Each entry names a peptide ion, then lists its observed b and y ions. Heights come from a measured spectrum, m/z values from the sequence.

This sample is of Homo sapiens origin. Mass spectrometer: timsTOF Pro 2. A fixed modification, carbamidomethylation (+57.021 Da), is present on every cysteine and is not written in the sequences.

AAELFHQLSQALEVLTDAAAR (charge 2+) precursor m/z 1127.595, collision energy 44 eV
pic 532.28 intensité 8696 b5
pic 717.39 intensité 10000 y7
pic 1129.62 intensité 5508 y11
pic 1344.71 intensité 5220 y13
pic 1438.73 intensité 4783 b13

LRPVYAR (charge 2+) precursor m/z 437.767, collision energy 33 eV
pic 270.19 intensité 8130 b2
pic 409.22 intensité 4531 y3
pic 466.31 intensité 4028 b4
pic 508.29 intensité 10000 y4
pic 605.34 intensité 9785 y5
pic 629.38 intensité 5107 b5

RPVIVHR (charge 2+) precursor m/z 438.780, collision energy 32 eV
pic 312.18 intensité 5806 y2
pic 411.25 intensité 6665 y3
pic 466.31 intensité 4731 b4
pic 524.33 intensité 5591 y4
pic 565.38 intensité 5376 b5
pic 623.40 intensité 4731 y5
pic 702.44 intensité 4731 b6
pic 720.45 intensité 10000 y6

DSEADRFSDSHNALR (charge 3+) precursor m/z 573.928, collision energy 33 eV
pic 288.20 intensité 2676 y2
pic 305.67 intensité 3950 y5^2+
pic 349.19 intensité 782 y6^2+
pic 359.24 intensité 2715 y3
pic 473.28 intensité 7407 y4
pic 523.75 intensité 2469 y9^2+
pic 601.80 intensité 3003 y10^2+
pic 610.34 intensité 2798 y5
pic 659.32 intensité 2017 y11^2+
pic 674.27 intensité 1482 b6
pic 681.27 intensité 1687 b12^2+
pic 694.84 intensité 10000 y12^2+
pic 697.37 intensité 3416 y6
pic 759.36 intensité 7241 y13^2+
pic 802.87 intensité 3374 y14^2+
pic 812.40 intensité 2676 y7
pic 821.34 intensité 2181 b7
pic 899.43 intensité 1975 y8
pic 908.37 intensité 2140 b8
pic 1023.40 intensité 4485 b9
pic 1046.50 intensité 1276 y9
pic 1110.43 intensité 3828 b10

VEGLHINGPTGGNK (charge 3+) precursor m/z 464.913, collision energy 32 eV
pic 261.16 intensité 10000 y2
pic 318.18 intensité 8901 y3
pic 573.30 intensité 6802 y6
pic 630.32 intensité 5601 y7
pic 744.36 intensité 4099 y8
pic 857.45 intensité 3501 y9

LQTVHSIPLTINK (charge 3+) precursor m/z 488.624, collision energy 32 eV
pic 343.20 intensité 4041 b3
pic 374.24 intensité 8584 y3
pic 475.29 intensité 6060 y4
pic 495.29 intensité 3738 b9^2+
pic 511.80 intensité 10000 y9^2+
pic 579.32 intensité 5859 b5
pic 588.37 intensité 2222 y5
pic 685.42 intensité 5654 y6
pic 798.51 intensité 4141 y7
pic 885.54 intensité 4041 y8

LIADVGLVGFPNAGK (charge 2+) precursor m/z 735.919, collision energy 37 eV
pic 227.18 intensité 10000 b2
pic 298.21 intensité 6128 b3
pic 389.21 intensité 3291 y4
pic 413.24 intensité 4451 b4
pic 486.27 intensité 7612 y5
pic 569.33 intensité 4451 b6
pic 682.41 intensité 2258 b7
pic 690.36 intensité 3613 y7
pic 781.48 intensité 3096 b8
pic 789.43 intensité 3806 y8
pic 838.50 intensité 1871 b9
pic 902.51 intensité 1742 y9
pic 959.53 intensité 4194 y10
pic 985.57 intensité 1677 b10
pic 1058.60 intensité 2773 y11
pic 1173.63 intensité 5098 y12
pic 1244.66 intensité 3225 y13
pic 1357.75 intensité 1355 y14

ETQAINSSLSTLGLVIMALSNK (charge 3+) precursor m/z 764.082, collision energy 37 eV
pic 348.19 intensité 9482 y3
pic 359.16 intensité 9175 b3
pic 430.19 intensité 4536 b4
pic 461.27 intensité 7319 y4
pic 532.31 intensité 6802 y5
pic 543.28 intensité 7319 b5
pic 657.32 intensité 4639 b6
pic 663.35 intensité 2166 y6
pic 744.35 intensité 8247 b7
pic 776.43 intensité 4226 y7
pic 831.38 intensité 4536 b8
pic 875.50 intensité 8662 y8
pic 944.47 intensité 3711 b9
pic 988.59 intensité 10000 y9
pic 1031.50 intensité 3196 b10
pic 1045.61 intensité 8555 y10
pic 1302.65 intensité 7627 b13

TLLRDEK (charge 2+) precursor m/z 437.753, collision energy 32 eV
pic 276.16 intensité 9751 y2
pic 391.18 intensité 10000 y3
pic 547.28 intensité 6294 y4
pic 599.35 intensité 7407 b5
pic 660.37 intensité 3210 y5
pic 728.39 intensité 8271 b6
pic 773.45 intensité 2346 y6